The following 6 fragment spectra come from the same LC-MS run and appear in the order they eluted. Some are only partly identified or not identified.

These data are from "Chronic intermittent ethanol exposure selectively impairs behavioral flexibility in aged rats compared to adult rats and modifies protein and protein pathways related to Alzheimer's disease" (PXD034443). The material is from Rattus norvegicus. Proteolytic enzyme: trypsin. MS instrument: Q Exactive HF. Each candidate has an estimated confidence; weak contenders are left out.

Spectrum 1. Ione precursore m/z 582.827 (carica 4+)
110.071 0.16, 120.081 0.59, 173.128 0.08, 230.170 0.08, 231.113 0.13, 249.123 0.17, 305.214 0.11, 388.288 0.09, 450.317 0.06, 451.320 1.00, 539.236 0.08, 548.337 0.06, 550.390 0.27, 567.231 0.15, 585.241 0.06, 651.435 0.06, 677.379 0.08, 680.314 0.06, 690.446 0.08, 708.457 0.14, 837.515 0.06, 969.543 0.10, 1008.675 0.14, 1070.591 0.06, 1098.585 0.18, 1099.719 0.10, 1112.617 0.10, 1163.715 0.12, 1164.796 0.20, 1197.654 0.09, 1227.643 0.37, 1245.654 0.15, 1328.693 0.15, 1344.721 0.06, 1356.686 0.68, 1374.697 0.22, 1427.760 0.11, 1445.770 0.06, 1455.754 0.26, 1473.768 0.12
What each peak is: 451.320 = y1, 550.390 = y2, 651.435 = y3, 708.457 = y4, 585.241 = b6, 1245.654 = b9, 1374.697 = b10, 1473.768 = b11, 690.446 = y4-18, 837.515 = y5-18, 567.231 = b6-18, 680.314 = b7-18, 1112.617 = b8-18, 1227.643 = b9-18, 1356.686 = b10-18, 1455.754 = b11-18, 249.123 = a2, 1445.770 = a11, 548.337 = K(+304.21)D internal, 677.379 = K(+304.21)DE internal, 110.071 = imm(H), 120.081 = imm(F), 305.214 = whole tag
Top hit: EFGGGHIK(+304.21)DEVFGTVK(+304.21) - very high
Modifications: a TMTpro tag on K8 and a TMTpro tag on K16 | Calculated mass: 2327.2771 Da | Matched intensity: 73% | Organism: Rattus norvegicus

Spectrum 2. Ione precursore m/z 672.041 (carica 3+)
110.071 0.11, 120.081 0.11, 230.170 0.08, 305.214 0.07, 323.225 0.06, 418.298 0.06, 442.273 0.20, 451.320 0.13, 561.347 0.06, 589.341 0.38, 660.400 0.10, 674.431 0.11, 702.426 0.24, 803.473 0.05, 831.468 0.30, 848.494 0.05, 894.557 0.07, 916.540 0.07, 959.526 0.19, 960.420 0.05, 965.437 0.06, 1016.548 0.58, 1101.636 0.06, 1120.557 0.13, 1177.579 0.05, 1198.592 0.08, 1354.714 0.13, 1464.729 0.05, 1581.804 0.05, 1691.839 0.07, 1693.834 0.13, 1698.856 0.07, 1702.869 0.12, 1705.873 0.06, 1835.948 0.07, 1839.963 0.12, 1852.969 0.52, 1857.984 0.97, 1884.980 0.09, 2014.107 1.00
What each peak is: 451.320 = y1, 894.557 = y6, 1354.714 = y10, 418.298 = b1, 660.400 = b3, 1120.557 = b7, 1177.579 = b8, 1464.729 = b11, 2014.107 = precursor, 305.214 = whole tag
Top hit: (+304.21)-LNQPPEDGISSVK(+304.21) with a sodium ion in place of a proton (+21.982 Da) (unlocalised) - low

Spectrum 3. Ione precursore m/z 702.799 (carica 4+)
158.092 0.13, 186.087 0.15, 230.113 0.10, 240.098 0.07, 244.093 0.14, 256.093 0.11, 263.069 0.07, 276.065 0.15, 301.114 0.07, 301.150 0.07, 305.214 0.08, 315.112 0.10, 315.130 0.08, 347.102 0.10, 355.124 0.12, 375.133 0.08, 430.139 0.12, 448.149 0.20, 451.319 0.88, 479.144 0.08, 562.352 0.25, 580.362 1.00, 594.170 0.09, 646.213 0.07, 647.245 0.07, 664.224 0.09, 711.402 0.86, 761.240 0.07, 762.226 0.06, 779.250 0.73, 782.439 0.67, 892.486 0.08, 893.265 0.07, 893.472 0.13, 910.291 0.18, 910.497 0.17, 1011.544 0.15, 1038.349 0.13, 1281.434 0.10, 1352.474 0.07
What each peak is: 451.319 = y1, 580.362 = y2, 711.402 = y3, 782.439 = y4, 910.497 = y5, 1011.544 = y6, 186.087 = b2, 301.114 = b3, 448.149 = b4, 664.224 = b6, 779.250 = b7, 910.291 = b8, 1038.349 = b9, 1281.434 = b11, 1352.474 = b12, 562.352 = y2-18, 892.486 = y5-18, 893.472 = y5-17, 430.139 = b4-18, 646.213 = b6-18, 761.240 = b7-18, 762.226 = b7-17, 893.265 = b8-17, 158.092 = a2, 230.113 = TQ internal, 244.093 = QD internal, 263.069 = DM(+15.99) internal, 276.065 = DC(+57.02) internal, 301.150 = ATQ internal, 315.130 = QDA internal, 347.102 = DC(+57.02)A internal, 375.133 = DMQ internal, 479.144 = DM(+15.99)SE internal, 305.214 = whole tag
Top hit: NADM(+15.99)SEDMQQDAVDC(+57.02)ATQAMEK(+304.21) - very high
Modifications: oxidation on M4, carbamidomethylation on C15 and a TMTpro tag on K22 | Calculated mass: 2807.1679 Da | Matched intensity: 93% | Organism: Rattus norvegicus

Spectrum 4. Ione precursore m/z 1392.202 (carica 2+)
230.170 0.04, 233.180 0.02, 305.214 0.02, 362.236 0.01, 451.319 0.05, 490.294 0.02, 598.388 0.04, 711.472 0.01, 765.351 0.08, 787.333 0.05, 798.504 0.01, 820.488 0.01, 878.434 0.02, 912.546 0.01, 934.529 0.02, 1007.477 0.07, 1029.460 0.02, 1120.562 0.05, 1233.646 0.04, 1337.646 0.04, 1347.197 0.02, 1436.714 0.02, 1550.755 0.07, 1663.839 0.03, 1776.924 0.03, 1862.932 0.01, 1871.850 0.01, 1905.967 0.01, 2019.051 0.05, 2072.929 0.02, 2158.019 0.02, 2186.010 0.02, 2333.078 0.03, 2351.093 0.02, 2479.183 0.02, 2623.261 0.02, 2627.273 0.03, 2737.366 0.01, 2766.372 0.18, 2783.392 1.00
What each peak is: 451.319 = y1, 598.388 = y2, 711.472 = y3, 798.504 = y4, 912.546 = y5, 1337.646 = y8, 1436.714 = y9, 1550.755 = y10, 1663.839 = y11, 1776.924 = y12, 1905.967 = y13, 2019.051 = y14, 362.236 = b1, 490.294 = b2, 765.351 = b4, 878.434 = b5, 1007.477 = b6, 1120.562 = b7, 1233.646 = b8, 1871.850 = b13, 2072.929 = b15, 2186.010 = b16, 2333.078 = b17, 2158.019 = a16, 2783.392 = precursor, 305.214 = whole tag
Top hit: (+304.21)-GQC(+57.02)DLELINVC(+57.02)NENSLFK(+304.21) with a sodium ion in place of a proton (+21.982 Da); the site is not settled - high
Organism: Rattus norvegicus

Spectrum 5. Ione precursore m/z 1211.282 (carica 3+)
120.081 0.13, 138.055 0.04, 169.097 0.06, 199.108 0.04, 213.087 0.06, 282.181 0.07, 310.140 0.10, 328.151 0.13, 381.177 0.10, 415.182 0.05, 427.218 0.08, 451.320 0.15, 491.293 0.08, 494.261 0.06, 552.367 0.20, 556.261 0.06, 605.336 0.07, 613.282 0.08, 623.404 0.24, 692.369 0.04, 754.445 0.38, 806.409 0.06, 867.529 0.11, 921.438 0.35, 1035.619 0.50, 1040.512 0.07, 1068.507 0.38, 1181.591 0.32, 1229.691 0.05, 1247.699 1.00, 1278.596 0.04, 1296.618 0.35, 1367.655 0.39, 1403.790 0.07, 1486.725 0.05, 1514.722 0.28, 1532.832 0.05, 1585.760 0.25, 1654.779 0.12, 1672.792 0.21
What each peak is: 451.320 = y1, 552.367 = y2, 623.404 = y3, 754.445 = y4, 867.529 = y5, 1035.619 = y7, 1247.699 = y9, 1403.790 = y11, 1532.832 = y12, 491.293 = b1, 605.336 = b2, 692.369 = b3, 806.409 = b4, 921.438 = b5, 1068.507 = b6, 1181.591 = b7, 1296.618 = b8, 1367.655 = b9, 1514.722 = b10, 1585.760 = b11, 1672.792 = b12, 1229.691 = y9-18, 1278.596 = b8-18, 1654.779 = b12-18, 1040.512 = a6, 1486.725 = a10, 169.097 = PA internal, 199.108 = PT internal, 213.087 = PD internal, 282.181 = PAI internal, 310.140 = PDP internal, 328.151 = PTE internal, 381.177 = PDPA internal, 415.182 = SPTE internal, 427.218 = PTEV internal, 494.261 = PDPAI internal, 556.261 = PTEVE internal, 613.282 = PTEVEG internal, 120.081 = imm(F)
Top hit: (+304.21)-WNSNDFIDAFASPTEVEGVPDPAIMATK(+304.21) selected as M+1 - very high
Modifications: a TMTpro tag on the N-terminus and a TMTpro tag on K28 | Calculated mass: 3629.8209 Da | Matched intensity: 99% | Organism: Rattus norvegicus

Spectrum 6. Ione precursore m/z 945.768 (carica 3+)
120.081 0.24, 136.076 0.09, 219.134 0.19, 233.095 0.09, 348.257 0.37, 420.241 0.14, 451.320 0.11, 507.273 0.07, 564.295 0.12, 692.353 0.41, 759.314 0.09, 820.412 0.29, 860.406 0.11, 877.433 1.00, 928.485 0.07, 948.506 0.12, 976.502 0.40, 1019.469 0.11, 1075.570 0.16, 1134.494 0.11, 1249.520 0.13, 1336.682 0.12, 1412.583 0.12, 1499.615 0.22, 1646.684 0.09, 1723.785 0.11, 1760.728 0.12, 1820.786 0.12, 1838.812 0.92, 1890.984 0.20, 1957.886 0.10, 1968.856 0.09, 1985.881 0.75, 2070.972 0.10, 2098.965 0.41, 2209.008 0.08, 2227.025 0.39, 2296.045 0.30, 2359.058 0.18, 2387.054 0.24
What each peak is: 219.134 = y2, 1249.520 = y10, 1412.583 = y11, 1499.615 = y12, 1646.684 = y13, 1760.728 = y14, 420.241 = b1, 507.273 = b2, 564.295 = b3, 692.353 = b4, 820.412 = b5, 877.433 = b6, 976.502 = b7, 1075.570 = b8, 1336.682 = b10, 1723.785 = b13, 1838.812 = b14, 1985.881 = b15, 2098.965 = b16, 2227.025 = b17, 2387.054 = b18, 860.406 = b6-17, 1820.786 = b14-18, 1968.856 = b15-17, 2209.008 = b17-18, 948.506 = a7, 1957.886 = a15, 2070.972 = a16, 2359.058 = a18, 233.095 = MT internal, 120.081 = imm(F), 136.076 = imm(Y)
Top hit: (+304.21)-DSGQQGVVNFSYDDFIQC(+57.02)VMTV, carrying a sodium ion in place of a proton (+21.982 Da) at an undetermined site - high
Organism: Rattus norvegicus